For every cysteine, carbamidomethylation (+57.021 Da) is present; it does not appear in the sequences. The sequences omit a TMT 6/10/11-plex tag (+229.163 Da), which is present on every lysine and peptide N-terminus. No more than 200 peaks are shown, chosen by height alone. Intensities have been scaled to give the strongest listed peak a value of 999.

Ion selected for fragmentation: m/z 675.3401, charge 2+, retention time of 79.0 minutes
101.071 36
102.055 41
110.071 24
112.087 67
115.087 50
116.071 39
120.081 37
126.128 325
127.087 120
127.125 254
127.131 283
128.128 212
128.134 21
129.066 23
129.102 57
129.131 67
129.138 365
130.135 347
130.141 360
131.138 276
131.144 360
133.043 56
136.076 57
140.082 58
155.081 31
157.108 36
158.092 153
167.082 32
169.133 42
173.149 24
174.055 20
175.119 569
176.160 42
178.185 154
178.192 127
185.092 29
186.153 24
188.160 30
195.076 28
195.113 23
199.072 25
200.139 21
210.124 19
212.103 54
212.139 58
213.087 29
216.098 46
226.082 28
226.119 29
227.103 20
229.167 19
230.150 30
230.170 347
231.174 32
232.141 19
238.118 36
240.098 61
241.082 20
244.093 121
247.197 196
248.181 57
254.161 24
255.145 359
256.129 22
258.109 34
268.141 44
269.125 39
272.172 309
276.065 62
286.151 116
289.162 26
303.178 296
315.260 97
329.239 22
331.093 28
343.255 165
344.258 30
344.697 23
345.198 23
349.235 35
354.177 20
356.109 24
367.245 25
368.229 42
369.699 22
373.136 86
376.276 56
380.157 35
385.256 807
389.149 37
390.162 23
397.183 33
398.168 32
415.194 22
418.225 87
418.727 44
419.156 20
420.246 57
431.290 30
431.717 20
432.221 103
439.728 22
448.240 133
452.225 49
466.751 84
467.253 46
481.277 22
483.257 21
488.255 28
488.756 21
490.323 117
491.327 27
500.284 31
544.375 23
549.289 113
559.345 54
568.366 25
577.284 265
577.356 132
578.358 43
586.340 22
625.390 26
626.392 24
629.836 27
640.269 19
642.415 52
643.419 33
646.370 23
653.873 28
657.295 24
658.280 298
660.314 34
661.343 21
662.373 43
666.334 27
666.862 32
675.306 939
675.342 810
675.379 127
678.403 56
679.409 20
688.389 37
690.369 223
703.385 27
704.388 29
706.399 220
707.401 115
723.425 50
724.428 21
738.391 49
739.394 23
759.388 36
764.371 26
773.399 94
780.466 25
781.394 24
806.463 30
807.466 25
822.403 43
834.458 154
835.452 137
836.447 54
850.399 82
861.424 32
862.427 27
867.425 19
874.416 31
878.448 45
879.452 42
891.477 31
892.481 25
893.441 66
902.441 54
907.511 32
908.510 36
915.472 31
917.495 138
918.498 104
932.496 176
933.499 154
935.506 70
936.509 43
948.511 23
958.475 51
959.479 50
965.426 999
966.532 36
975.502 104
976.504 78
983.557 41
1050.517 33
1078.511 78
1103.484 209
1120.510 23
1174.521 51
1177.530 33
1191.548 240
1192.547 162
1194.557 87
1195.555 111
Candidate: W(+31.99)ELCDIPR (prob. 0.90)
PTMs: dioxidation on W1
Molecular formula: C56[13C]4H93N14[15N]O18S
Calculated monoisotopic mass: 1348.6648 Da
Precursor error: +0.6 ppm
Explained intensity: 48%
Backbone bonds with an ion: 7 of 7
Organism: Homo sapiens
Neutral mass: 1348.666 Da
Peak annotations:
b(5): 965.426
p++: 675.342
y(3): 385.256
y(1): 175.119
tag reporter: 129.138
tag reporter: 130.141
tag reporter: 131.144
y(2)-NH3: 255.145
tag reporter: 130.135
tag ion: 230.170
tag reporter: 126.128
y(2): 272.172
tag reporter: 127.131
tag reporter: 131.138
b(2): 577.284
tag reporter: 127.125
b(3): 690.369
tag reporter: 128.128
y(1)-NH3: 158.092
b(1): 448.240
a(2): 549.289
y(6): 773.399
b(4): 850.399
b(6): 1078.511
tag reporter: 129.131
R-NH3 immonium: 112.087
internal CD: 276.065
a(1): 420.246
C(cam) immonium: 133.043
y(7): 902.441
a(3): 662.373
a(4): 822.403
y(3)-NH3: 368.229
E immonium: 102.055
internal LCD: 389.149
y(1)-H2O: 157.108
y(5): 660.314
a(6): 1050.517
tag ion 13C: 231.174
y(4): 500.284
p-H2O++: 666.334
y(3)-H2O: 367.245
y(2)-H2O: 254.161
tag reporter: 128.134
y(4)-NH3: 483.257

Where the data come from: Sample species: Homo sapiens. The peptides come from proteins digested with trypsin. The fragmentation method was HCD, and the measurements were made on Q Exactive.